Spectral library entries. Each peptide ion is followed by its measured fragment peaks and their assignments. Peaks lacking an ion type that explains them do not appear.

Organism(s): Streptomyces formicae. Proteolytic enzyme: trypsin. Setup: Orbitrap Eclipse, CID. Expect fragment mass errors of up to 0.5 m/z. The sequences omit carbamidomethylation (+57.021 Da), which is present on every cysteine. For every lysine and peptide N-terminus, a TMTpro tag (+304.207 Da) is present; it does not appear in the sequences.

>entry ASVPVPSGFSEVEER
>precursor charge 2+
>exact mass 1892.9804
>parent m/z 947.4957
mz	INTENSITY	ion
304.16	2	y2+
348.26	2	a1+
376.25	9	b1+
445.30	3	b2-H2O+
463.29	16	b2+
532.29	3	y4+
534.35	7	a3+
544.34	10	b3-H2O+
562.36	29	b3+
563.28	2	b3+ isotope
730.48	3	a5+
748.42	2	y6+
758.49	25	b5+
759.44	2	b5+ isotope
938.45	3	parent-H2O++
1119.45	2	y10-NH3+
1136.50	36	y10+
1137.44	6	y10+ isotope
1235.62	2	y11+
1314.57	2	y12-H2O+
1332.64	100	y12+
1333.68	20	y12+ isotope
1362.70	4	b11+
1431.68	7	y13+
1432.67	2	y13+ isotope
1518.74	15	y14+
1519.70	4	y14+ isotope
1590.83	6	b13+
1719.86	5	b14+
$$$$
Confidence: firm